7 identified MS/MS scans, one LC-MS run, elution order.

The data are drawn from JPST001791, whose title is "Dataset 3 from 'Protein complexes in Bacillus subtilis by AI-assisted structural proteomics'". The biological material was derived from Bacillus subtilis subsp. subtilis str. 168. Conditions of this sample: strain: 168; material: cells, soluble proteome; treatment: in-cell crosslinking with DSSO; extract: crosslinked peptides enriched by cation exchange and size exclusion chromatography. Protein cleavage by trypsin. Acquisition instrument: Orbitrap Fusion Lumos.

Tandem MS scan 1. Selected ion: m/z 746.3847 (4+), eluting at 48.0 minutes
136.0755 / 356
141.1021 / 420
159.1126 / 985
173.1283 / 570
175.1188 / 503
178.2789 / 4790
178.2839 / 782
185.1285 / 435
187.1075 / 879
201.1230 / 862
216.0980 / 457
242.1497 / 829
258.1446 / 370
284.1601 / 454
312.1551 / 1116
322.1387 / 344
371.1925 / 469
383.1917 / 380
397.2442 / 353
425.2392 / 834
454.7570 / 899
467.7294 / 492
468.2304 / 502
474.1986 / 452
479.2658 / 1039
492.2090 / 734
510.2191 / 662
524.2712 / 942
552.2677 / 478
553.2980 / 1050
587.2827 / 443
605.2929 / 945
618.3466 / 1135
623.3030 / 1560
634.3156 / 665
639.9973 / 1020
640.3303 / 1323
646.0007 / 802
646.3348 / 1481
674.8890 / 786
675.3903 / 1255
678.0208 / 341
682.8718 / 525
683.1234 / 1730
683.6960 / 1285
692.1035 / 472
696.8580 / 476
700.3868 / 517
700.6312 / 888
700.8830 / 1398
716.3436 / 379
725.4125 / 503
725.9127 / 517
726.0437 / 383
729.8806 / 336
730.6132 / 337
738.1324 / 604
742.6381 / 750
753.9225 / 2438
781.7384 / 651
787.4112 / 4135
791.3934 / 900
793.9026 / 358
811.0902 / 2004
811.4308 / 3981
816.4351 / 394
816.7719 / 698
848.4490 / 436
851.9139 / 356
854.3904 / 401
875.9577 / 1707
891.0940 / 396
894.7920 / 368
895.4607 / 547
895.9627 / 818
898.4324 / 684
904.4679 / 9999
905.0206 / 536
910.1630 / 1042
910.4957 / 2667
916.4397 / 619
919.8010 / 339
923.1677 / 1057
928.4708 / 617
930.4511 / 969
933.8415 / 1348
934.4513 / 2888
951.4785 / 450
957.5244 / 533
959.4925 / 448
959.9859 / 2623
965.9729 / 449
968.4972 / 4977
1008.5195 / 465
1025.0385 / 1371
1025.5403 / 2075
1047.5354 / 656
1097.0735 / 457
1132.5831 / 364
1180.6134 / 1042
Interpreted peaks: imm. Y 136.0755; y1 175.1188; int(IQ) 242.1497; int(SYA) 322.1387; int(EIQ) 371.1925; y7++ 454.7570; y10++ 618.3466; y17+++ 646.0007; y17+++ 13C 646.3348; y11++ 674.8890; y11++ 13C 675.3903; y18+++ 683.6960; y12++ 725.4125; y12++ 13C 725.9127; y13++ 753.9225; y14++ 811.4308; y15++ 875.9577; y16-H2O++ 895.4607; y16-NH3++ 895.9627; y16++ 904.4679; b9-H2O 916.4397; b9 934.4513; y17-H2O++ 959.4925; y17-NH3++ 959.9859; y17++ 968.4972; y18++ 1025.0385; y18++ 13C 1025.5403; b10 1047.5354
Top hit: ITTSYAPAEIQGEDGTIVIDTIHRPER, 90%
Molecular formula: C129H208N36O45 | Calculated mass: 2981.5094 Da

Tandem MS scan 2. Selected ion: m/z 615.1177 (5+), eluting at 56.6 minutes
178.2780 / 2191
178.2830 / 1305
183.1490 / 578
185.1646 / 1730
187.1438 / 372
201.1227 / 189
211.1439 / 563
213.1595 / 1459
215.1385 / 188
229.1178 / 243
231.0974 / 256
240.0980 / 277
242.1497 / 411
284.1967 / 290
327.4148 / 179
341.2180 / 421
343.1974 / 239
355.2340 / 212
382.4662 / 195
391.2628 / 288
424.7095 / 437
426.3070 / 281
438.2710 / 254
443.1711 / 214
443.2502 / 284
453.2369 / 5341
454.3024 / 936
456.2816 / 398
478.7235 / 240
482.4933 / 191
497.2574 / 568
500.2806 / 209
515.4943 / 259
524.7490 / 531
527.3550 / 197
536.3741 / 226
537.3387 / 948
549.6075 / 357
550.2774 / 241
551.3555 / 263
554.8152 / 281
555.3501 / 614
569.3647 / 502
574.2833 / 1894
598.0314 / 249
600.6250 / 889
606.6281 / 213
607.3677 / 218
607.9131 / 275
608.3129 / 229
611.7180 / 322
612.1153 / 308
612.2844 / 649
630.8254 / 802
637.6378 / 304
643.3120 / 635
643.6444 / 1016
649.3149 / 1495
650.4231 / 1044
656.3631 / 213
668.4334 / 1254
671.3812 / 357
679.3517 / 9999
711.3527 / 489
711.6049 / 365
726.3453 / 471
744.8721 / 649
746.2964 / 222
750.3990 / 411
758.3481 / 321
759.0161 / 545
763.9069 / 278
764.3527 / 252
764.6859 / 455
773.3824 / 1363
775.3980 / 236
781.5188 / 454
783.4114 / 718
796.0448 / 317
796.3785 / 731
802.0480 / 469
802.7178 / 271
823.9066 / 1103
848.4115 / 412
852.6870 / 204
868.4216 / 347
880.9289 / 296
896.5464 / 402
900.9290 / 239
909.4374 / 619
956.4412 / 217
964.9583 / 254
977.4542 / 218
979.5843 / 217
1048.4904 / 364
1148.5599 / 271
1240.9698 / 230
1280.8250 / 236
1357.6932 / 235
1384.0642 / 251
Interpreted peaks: int(PI-CO) 183.1490; a2 185.1646; int(LT-CO) 187.1438; int(LD-CO) 201.1227; int(PI) 211.1439; b2 213.1595; int(LT) 215.1385; int(LD) 229.1178; int(TE) 231.0974; int(LAG) 242.1497; b3 284.1967; b4 341.2180; int(AGLT) 343.1974; int(LAGL) 355.2340; y7++ 424.7095; a5 426.3070; int(TLLD) 443.2502; y12+++ 453.2369; b5 454.3024; y4 497.2574; y9++ 524.7490; a6 527.3550; b6-H2O 537.3387; y15+++ 549.6075; b6 555.3501; y10++ 574.2833; y17+++ 606.6281; prec-NH3^5 611.7180; y5 612.2844; y11++ 630.8254; y18+++ 649.3149; b7-H2O 650.4231; b7 668.4334; y12++ 679.3517; y6 711.3527; y13++ 744.8721; y21+++ 764.3527; y21+++ 13C 764.6859; y14++ 773.3824; b8 781.5188; y22+++ 802.0480; y15++ 823.9066; y7 848.4115; y16++ 880.9289; b9 896.5464; y17-NH3++ 900.9290; y17++ 909.4374; y18-NH3++ 964.9583; y8 977.4542; b10-H2O 979.5843; y9 1048.4904; y12 1357.6932
Top hit: VLAGLTLLDTEQGNTGMPIVAEHVDGHQR, 99%
Molecular formula: C131H215N39O44S | Calculated mass: 3070.5506 Da

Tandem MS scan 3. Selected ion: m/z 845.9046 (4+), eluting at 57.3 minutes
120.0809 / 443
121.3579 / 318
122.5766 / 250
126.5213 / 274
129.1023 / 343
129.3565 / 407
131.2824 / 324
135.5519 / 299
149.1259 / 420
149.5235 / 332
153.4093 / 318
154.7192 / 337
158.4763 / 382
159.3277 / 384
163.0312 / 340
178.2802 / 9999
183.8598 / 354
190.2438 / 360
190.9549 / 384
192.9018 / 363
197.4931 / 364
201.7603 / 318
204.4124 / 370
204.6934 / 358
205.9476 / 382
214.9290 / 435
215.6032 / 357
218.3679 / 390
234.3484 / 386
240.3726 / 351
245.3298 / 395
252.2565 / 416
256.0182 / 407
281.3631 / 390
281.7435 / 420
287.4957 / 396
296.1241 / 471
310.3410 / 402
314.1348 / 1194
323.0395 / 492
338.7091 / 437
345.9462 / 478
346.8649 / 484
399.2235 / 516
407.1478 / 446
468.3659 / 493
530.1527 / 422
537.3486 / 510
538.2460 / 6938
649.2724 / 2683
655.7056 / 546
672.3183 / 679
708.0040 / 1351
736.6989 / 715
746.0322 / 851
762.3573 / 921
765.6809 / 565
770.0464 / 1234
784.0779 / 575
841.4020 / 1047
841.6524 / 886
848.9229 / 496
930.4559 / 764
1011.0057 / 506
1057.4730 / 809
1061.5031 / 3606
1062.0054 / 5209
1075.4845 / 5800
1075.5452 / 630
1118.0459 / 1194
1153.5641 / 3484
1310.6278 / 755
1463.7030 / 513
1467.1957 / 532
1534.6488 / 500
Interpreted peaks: imm. F 120.0809; int(PTD-H2O) 296.1241; int(PTD) 314.1348; y9++ 538.2460; y5 649.2724; b6 672.3183; b19+++ 708.0040; y6 762.3573; prec-H2O++++ 841.4020; prec-NH3++++ 841.6524; b16++ 848.9229; b17++ 930.4559; y9-H2O 1057.4730; b19++ 1061.5031; b19++ 13C 1062.0054; y9 1075.4845; b20++ 1118.0459; b21++ 1153.5641
Top hit: LDEKGEPTLELNDKGGYFDLAPTDLGENC[+71.0371]R, 90%

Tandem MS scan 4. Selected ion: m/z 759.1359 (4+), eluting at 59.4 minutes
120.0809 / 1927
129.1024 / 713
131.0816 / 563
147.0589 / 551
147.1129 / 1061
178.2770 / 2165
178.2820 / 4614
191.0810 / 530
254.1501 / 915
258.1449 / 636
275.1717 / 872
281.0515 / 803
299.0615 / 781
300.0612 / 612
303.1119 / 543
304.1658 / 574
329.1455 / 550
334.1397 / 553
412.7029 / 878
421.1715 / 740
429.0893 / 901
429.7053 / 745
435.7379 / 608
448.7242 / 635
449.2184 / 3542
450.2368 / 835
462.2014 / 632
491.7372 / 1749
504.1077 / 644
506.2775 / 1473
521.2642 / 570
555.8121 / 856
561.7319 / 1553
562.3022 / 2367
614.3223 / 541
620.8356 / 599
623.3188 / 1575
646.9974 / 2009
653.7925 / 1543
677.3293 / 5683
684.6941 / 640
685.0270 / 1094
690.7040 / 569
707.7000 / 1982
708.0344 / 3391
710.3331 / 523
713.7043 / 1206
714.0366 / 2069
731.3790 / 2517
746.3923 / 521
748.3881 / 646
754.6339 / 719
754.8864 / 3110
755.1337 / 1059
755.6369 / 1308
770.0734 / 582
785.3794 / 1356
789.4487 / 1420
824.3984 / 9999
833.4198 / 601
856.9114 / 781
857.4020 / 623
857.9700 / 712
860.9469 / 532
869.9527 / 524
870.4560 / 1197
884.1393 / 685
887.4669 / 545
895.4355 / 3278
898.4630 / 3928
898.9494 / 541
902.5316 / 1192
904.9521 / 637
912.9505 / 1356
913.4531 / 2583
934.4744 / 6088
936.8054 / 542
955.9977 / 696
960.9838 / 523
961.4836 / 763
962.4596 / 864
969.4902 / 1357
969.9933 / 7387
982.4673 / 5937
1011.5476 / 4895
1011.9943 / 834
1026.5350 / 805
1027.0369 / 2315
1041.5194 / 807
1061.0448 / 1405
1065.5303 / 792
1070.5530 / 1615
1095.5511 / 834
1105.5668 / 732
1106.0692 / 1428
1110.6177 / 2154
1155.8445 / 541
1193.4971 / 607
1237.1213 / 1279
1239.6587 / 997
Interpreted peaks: imm. F 120.0809; y1-H2O 129.1024; y1 147.1129; a3 258.1449; y2 275.1717; int(C[+71.0371]Q) 303.1119; int(QEA) 329.1455; int(AFD) 334.1397; y6++ 412.7029; int(SAFD) 421.1715; y3 449.2184; y8++ 491.7372; b9++ 506.2775; b10++ 555.8121; y4 562.3022; b16+++ 623.3188; b17+++ 646.9974; y5 677.3293; b18+++ 684.6941; b18+++ 13C 685.0270; b19+++ 713.7043; b19+++ 13C 714.0366; prec-H2O++++ 754.6339; prec-NH3++++ 754.8864; prec-NH3++++ 13C 755.1337; b7 785.3794; y6 824.3984; y14++ 833.4198; b15-H2O++ 860.9469; b15++ 869.9527; y7 895.4355; b8 898.4630; b16++ 934.4744; b17-H2O++ 960.9838; b17-NH3++ 961.4836; y16++ 962.4596; b17++ 969.9933; y8 982.4673; b9 1011.5476; y17++ 1011.9943; b18++ 1026.5350; b19-H2O++ 1061.0448; y9 1095.5511; b20++ 1105.5668; b20++ 13C 1106.0692; b10 1110.6177; b11 1239.6587
Top hit: VADDRDLLIVEENKQEALSAFDIC[+71.0371]QK, 90%

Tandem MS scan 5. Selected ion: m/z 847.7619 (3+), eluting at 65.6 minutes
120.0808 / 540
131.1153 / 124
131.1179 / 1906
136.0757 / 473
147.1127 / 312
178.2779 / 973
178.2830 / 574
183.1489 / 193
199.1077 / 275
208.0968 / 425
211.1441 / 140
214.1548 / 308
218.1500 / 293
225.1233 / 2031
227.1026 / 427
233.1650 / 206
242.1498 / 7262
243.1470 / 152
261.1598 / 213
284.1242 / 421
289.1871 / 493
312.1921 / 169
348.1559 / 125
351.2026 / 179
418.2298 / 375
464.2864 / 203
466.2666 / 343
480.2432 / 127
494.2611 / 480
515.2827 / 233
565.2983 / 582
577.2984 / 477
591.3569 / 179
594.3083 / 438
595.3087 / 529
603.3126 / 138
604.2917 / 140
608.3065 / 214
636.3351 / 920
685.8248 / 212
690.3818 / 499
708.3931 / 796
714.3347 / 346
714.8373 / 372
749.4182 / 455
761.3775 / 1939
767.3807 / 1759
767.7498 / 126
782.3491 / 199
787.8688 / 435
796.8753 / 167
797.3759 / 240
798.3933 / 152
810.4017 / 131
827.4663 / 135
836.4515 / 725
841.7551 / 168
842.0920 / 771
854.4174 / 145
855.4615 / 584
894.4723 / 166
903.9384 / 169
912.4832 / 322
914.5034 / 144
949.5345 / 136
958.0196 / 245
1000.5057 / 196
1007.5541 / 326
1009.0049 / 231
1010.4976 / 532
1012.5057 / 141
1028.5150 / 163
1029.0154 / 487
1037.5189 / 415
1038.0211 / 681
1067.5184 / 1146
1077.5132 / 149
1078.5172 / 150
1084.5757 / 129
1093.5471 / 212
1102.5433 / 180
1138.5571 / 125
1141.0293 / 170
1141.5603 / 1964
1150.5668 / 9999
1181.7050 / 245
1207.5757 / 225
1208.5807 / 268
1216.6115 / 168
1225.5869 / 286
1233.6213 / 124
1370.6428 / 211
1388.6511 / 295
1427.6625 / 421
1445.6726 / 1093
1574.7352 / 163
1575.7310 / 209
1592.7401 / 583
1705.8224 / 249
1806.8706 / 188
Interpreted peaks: imm. F 120.0808; imm. Y 136.0757; y1 147.1127; int(PL-CO) 183.1489; int(PE-CO) 199.1077; int(PL) 211.1441; a2 214.1548; y2 218.1500; b2-NH3 225.1233; int(PE) 227.1026; int(LF-CO) 233.1650; b2 242.1498; int(LF) 261.1598; int(PEG) 284.1242; y3 289.1871; int(PLT) 312.1921; int(AFE) 348.1559; y4 418.2298; int(PEGPL) 494.2611; y5 565.2983; int(PEGPLT) 595.3087; y12-H2O++ 604.2917; y6 636.3351; y13-H2O++ 685.8248; y14-H2O++ 714.3347; y14-H2O++ 13C 714.8373; y7 749.4182; y22+++ 767.3807; y15-H2O++ 787.8688; y15++ 796.8753; y15++ 13C 797.3759; b8 836.4515; prec-H2O+++ 841.7551; prec-NH3+++ 842.0920; y17++ 903.9384; b9 949.5345; y19++ 1009.0049; y9 1010.4976; y20-H2O++ 1028.5150; y20-NH3++ 1029.0154; y20++ 1037.5189; y20++ 13C 1038.0211; y10 1067.5184; y11 1138.5571; y22-H2O++ 1141.5603; y22++ 1150.5668; y12-H2O 1207.5757; y12-H2O 13C 1208.5807; y12 1225.5869; y13-H2O 1370.6428; y13 1388.6511; y14-H2O 1427.6625; y14 1445.6726; y15-H2O 1574.7352; y15-H2O 13C 1575.7310; y15 1592.7401; b16 1705.8224; y17 1806.8706
Top hit: LQPEGPLTLFGYSAGC[+71.0371]SLAFEAAK, 90%

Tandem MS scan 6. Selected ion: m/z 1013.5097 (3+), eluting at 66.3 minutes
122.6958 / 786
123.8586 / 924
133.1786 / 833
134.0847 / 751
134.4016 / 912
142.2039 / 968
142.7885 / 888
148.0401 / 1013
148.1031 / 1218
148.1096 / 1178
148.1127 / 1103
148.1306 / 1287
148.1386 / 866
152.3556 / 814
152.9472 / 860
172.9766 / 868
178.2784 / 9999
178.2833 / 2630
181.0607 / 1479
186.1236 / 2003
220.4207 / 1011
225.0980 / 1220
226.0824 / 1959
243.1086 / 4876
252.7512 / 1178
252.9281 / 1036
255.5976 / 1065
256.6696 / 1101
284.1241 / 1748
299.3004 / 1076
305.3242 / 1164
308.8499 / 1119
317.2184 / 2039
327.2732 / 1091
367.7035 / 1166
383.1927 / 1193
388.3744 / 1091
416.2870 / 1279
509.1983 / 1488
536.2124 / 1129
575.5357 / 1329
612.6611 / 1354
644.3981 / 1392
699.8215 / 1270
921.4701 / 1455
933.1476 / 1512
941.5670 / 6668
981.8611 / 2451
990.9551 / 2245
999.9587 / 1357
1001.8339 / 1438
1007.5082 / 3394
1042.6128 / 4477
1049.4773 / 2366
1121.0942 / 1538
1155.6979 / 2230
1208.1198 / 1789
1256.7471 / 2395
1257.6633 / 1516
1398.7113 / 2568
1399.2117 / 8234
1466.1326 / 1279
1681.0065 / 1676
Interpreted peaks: b2-H2O 225.0980; b2-NH3 226.0824; b2 243.1086; int(PGE) 284.1241; y3 317.2184; int(PGEV) 383.1927; y4 416.2870; b5-NH3 509.1983; y6 644.3981; y9 941.5670; prec-H2O+++ 1007.5082; y10 1042.6128; b19++ 1049.4773; y11 1155.6979; y12 1256.7471; y26++ 1398.7113; y26++ 13C 1399.2117
Top hit: QNPGEVC[+71.0371]PAKWEEGGETLTPSLDLVGKI, 90%

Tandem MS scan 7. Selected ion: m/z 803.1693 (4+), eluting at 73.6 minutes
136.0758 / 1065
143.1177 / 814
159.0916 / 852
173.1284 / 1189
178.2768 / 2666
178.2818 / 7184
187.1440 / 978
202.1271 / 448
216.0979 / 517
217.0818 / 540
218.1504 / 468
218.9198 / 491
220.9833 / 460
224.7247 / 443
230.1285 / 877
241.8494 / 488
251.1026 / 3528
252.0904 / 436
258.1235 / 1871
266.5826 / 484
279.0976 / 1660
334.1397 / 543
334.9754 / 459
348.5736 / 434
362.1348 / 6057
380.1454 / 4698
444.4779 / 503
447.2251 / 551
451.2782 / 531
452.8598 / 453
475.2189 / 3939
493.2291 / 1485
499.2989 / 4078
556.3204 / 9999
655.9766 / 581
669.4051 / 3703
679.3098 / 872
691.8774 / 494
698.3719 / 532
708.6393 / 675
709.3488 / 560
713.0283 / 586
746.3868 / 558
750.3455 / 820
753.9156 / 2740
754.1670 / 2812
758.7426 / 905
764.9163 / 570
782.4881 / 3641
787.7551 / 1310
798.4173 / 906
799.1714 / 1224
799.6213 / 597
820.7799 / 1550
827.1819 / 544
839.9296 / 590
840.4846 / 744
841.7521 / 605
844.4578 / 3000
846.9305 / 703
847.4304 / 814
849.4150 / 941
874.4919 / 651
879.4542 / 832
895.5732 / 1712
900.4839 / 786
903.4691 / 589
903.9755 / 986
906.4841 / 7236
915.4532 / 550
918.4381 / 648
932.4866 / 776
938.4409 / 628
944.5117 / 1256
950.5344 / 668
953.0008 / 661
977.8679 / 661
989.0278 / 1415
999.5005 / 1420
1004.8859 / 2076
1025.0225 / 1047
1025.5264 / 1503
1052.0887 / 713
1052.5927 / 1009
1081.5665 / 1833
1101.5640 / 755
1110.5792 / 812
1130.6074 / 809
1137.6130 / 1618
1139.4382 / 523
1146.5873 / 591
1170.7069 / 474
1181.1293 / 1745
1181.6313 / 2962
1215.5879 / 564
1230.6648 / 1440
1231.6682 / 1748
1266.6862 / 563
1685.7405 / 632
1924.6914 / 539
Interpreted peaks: imm. Y 136.0758; imm. W 159.0916; int(WA-CO) 230.1285; a2 251.1026; int(WA) 258.1235; b2 279.0976; b3-H2O 362.1348; b3 380.1454; b4-H2O 475.2189; b4 493.2291; y4 499.2989; y5 556.3204; y6 669.4051; b5 679.3098; b6 750.3455; y21+++ 758.7426; y7 782.4881; y22+++ 787.7551; y23+++ 820.7799; y24+++ 844.4578; b7 849.4150; y8 895.5732; y25+++ 906.4841; b8-H2O 918.4381; y27+++ 977.8679; y21++ 1137.6130; y22++ 1181.1293; y22++ 13C 1181.6313; y23++ 1230.6648
Top hit: DYTIWAVSGDSVQNHIDKADVLLLGPQVR, 90%
Molecular formula: C143H225N39O45 | Calculated mass: 3208.6517 Da